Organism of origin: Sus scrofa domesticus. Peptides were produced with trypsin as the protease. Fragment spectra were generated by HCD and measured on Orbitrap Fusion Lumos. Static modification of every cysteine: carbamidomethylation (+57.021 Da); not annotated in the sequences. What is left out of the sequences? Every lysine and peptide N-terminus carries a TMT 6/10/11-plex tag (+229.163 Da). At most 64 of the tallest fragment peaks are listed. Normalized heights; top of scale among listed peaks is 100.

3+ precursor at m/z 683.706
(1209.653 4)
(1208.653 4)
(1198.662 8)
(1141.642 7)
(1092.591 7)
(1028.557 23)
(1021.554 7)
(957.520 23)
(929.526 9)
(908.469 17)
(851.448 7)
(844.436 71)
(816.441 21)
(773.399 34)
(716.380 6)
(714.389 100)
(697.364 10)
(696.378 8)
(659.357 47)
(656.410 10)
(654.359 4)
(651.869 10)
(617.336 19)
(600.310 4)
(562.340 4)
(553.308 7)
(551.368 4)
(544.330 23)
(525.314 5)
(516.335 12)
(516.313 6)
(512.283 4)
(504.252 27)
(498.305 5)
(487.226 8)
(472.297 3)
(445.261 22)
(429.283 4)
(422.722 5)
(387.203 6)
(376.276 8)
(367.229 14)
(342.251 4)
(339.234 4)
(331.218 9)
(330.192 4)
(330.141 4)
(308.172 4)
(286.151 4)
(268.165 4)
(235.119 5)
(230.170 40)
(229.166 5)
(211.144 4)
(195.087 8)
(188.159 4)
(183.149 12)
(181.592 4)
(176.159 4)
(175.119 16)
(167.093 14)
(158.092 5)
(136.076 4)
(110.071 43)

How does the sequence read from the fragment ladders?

Since the precursor at m/z 683.706 has charge 3+, its neutral mass is 2048.096 Da.

The y series is read from the C-terminus and starts from water plus a proton (19.018):
y1 175.119: +156.101 = R
y(n) 504.252: +329.133 = an open gap
y(n) 617.336: +113.084 = L/I
y(n) 714.389: +97.053 = P
y(n) 851.448: +137.059 = H
y(n) 908.469: +57.021 = G
y(n) 1021.554: +113.085 = L/I
y(n) 1092.591: +71.037 = A
Remaining mass between the last y ion and MH+: 956.51 = an open gap

b ions, from the N-terminus, starting at a proton (1.007):
b1 331.218: +330.211 = T with the terminal +229.16
b2 445.261: +114.043 = N
b3 544.330: +99.069 = V
b4 659.357: +115.027 = possibly D
b5 716.380: +57.023 = G
b6 773.399: +57.019 = G
b7 844.436: +71.037 = A
b8 957.520: +113.084 = L/I
b9 1028.557: +71.037 = A
b10 1141.642: +113.085 = L/I
b11 1198.662: +57.020 = G

Together the steps give TNV[gap 115.027]GGALALGHPL[gap 329.133]R, with each open stretch written as its mass. L = Leu or Ile.

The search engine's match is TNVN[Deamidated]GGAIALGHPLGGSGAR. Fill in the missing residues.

N[Deamidated] accounts for the 115.027 gap (calc. 115.027).
GGSGA accounts for the 329.133 gap (calc. 329.134).
Peptide mass: 2048.097 Da (calculated).

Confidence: 99%
Labelled peaks: imm(H) (110.071) | y1-NH3 (158.092) | int. GH-CO (167.093) | y1 (175.119) | int. PL-CO (183.149) | int. GH (195.087) | int. PL (211.144) | cleaved tag (230.170) | int. HP (235.119) | int. PLG (268.165) | y3-NH3 (286.151) | int. LGH (308.172) | b1 (331.218) | b2 (445.261) | y6-NH3 (487.226) | y6 (504.252) | a3 (516.335) | b3 (544.330) | y7-NH3 (600.310) | y7 (617.336) | b4 (659.357) | y8-H2O (696.378) | y8-NH3 (697.364) | y8 (714.389) | b5 (716.380) | b6 (773.399) | a7 (816.441) | b7 (844.436) | y9 (851.448) | y10 (908.469) | a8 (929.526) | b8 (957.520) | y11 (1021.554) | b9 (1028.557) | y12 (1092.591) | b10 (1141.642) | b11 (1198.662)